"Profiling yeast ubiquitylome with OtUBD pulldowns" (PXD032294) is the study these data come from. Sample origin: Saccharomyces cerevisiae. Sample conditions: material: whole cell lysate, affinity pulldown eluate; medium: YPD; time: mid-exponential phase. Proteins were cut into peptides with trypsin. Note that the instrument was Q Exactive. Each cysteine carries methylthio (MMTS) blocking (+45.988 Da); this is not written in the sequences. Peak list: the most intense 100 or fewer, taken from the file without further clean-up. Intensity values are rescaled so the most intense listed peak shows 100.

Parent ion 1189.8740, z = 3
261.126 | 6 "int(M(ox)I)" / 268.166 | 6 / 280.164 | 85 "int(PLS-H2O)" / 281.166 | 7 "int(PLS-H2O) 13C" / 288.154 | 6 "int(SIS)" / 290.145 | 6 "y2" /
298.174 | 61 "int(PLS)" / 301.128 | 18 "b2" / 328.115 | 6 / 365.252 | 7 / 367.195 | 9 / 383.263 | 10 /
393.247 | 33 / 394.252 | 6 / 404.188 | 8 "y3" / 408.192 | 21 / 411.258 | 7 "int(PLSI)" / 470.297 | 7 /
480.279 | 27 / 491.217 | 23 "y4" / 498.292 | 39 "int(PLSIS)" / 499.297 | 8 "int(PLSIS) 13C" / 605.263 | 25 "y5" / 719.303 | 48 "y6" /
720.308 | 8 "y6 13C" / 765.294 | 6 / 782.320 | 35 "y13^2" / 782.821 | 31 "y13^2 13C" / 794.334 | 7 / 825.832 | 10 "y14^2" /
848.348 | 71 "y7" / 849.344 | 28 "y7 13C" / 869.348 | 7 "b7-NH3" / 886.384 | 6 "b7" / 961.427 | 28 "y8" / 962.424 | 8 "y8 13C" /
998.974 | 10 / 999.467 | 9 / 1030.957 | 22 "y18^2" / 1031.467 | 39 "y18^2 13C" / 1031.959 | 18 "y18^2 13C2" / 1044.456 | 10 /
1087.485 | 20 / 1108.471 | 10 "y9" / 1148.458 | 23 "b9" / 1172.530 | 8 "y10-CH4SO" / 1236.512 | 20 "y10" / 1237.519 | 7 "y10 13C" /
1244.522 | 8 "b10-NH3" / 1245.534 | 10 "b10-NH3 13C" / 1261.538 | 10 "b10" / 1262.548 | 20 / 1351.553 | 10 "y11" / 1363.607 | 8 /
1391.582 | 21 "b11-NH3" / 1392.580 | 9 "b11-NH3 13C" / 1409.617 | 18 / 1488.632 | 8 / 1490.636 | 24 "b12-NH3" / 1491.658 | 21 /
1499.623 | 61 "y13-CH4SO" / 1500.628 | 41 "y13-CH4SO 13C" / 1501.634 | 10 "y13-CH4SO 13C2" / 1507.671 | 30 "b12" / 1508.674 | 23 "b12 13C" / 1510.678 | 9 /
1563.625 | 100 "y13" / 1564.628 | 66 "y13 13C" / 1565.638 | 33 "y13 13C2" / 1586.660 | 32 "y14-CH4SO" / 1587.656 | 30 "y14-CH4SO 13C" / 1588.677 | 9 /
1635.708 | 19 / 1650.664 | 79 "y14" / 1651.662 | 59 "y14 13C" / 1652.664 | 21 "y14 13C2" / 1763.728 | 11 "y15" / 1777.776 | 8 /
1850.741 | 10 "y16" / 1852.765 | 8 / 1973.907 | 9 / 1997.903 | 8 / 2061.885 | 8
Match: WNLNDENFDLFVPLSISPDDQM(ox)IENNSNDR
Match probability: 0.99
Calculated mass: 3566.5896 Da | Bonds covered: 19 of 29 | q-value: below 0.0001 | Species: Saccharomyces cerevisiae | Precursor neutral mass: 3566.600 Da | Residues whose order the peaks leave open: W1-N2, L3-N7, F8-D9, F11-V12, P13-L14, P18-D19, D29-R30